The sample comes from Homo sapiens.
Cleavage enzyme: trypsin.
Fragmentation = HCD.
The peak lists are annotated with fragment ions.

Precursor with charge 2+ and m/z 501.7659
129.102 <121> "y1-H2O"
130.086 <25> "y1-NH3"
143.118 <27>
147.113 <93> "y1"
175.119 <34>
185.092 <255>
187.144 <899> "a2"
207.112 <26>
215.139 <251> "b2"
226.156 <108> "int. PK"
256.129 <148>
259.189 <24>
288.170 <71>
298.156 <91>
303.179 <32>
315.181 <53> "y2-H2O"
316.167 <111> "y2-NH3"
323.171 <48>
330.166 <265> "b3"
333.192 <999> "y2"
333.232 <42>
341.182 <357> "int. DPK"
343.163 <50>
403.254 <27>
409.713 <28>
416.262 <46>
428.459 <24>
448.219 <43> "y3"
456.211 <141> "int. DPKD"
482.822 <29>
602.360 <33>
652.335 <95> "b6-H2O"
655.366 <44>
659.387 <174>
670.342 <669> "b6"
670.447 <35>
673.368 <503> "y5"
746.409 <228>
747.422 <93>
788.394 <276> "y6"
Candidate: TLDPKDWK [0.98]
Modified residues: none; Mass error: -0.9 ppm; Share of listed intensity explained: 76%; Bond coverage: 5 of 7; Species: Homo sapiens